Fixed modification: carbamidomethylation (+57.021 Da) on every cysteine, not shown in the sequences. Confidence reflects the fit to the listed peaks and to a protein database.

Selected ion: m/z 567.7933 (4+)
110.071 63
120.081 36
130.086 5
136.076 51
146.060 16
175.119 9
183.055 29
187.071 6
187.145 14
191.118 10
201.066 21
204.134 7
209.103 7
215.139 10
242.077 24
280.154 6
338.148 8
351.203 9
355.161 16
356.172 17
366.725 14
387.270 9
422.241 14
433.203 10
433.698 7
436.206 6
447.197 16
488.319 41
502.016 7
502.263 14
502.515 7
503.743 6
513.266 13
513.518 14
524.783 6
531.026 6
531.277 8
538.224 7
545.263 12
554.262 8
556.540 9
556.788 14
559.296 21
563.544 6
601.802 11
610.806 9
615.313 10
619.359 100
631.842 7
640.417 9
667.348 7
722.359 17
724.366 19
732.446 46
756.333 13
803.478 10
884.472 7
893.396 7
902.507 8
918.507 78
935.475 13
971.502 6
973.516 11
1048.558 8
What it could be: not identified
Precursor neutral mass: 2267.144 Da

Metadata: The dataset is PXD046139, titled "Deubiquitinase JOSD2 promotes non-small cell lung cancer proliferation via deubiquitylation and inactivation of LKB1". The origin of the sample is Homo sapiens. Recorded for this sample: material: cell lysate affinity pull-down. The proteins had been digested by trypsin. Spectra from Q Exactive Plus, fragmentation method HCD.